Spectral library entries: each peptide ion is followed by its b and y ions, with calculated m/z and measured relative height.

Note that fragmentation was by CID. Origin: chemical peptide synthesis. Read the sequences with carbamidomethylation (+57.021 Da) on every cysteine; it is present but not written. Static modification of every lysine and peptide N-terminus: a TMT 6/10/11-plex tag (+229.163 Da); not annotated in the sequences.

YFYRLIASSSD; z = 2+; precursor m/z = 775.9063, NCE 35
709.388; 1000 b10++ / 665.871; 432 b9++ / 622.355; 324 b8++ / 1158.579; 270 y10+ / 543.321; 243 b6++
578.839; 189 b7++ / 703.365; 189 b3+ / 393.234; 162 b1+ / 540.302; 162 b2+ / 1011.511; 162 y9+
579.262; 135 y6+ / 1085.635; 135 b6+ / 486.779; 108 b5++ / 692.346; 108 y7+ / 848.447; 108 y8+
859.466; 81 b4+ / 972.550; 81 b5+ / 1156.672; 81 b7+ / 1243.704; 54 b8+ / 1330.736; 54 b9+
466.178; 27 y5+

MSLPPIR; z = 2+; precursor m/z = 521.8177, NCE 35
561.327; 1000 b3+ / 682.425; 320 y6+ / 868.516; 280 b6+ / 448.243; 270 b2+ / 482.309; 270 y4+
175.119; 200 y1+ / 361.211; 140 b1+ / 595.393; 90 y5+ / 658.380; 80 b4+ / 385.256; 20 y3+
755.432; 20 b5+

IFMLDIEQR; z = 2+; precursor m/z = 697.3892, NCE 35
849.474; 1000 b5+ / 545.304; 780 y4+ / 303.178; 340 y2+ / 1091.601; 330 b7+ / 1051.524; 310 y8+
343.254; 140 b1+ / 490.323; 140 b2+ / 621.363; 140 b3+ / 962.558; 140 b6+ / 734.447; 100 b4+
904.456; 100 y7+ / 660.331; 60 y5+ / 773.415; 60 y6+ / 1219.659; 50 b8+ / 432.220; 20 y3+

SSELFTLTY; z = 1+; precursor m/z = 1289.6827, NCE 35
1108.609; 1000 b8+ / 1007.561; 920 b7+ / 894.477; 780 b6+ / 793.429; 630 b5+ / 646.361; 360 b4+
533.277; 300 b3+ / 404.234; 30 b2+ / 644.329; 30 y5+